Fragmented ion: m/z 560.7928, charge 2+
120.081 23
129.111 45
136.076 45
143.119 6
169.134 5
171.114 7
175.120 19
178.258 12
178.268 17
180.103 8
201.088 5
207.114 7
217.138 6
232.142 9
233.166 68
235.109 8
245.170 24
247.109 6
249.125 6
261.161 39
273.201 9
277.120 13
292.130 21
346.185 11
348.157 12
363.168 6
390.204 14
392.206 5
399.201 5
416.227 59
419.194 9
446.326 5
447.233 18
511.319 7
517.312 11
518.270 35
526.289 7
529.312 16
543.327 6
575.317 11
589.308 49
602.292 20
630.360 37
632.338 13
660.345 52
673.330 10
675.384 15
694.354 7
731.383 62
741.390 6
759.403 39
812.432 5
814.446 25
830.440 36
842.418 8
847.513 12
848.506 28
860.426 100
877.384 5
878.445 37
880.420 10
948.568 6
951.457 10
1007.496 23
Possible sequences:
1. IFEAAAATGNR 0.99
Formula: C48H77N15O16
Precursor mass error: +3.4 ppm
Matched intensity: 45%
Bond coverage: 9 of 10
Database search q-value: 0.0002
Order taken from the database: G9-N10
Assignments: 175.120 [y1], 346.185 [y3], 447.233 [y4], 518.270 [y5], 589.308 [y6], 660.345 [y7], 731.383 [y8], 860.426 [y9], 1007.496 [y10], 261.161 [b2], 390.204 [b3], 842.418 [y9-H2O], 233.166 [a2], 201.088 [internal EA], 249.125 [internal FE-CO], 277.120 [internal FE], 348.157 [internal FEA], 419.194 [internal FEAA], 120.081 [F immonium]

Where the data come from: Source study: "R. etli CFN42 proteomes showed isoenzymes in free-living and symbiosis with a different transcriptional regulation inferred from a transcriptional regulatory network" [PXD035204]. Material from Rhizobium etli CFN 42 was analysed. Conditions of this sample: strain: CFN42; material: bacteroids from root nodules; setting: symbiosis with Phaseolus vulgaris; time: 18 days post-inoculation. Digestion: trypsin. Acquisition details: instrument LTQ, fragmentation HCD.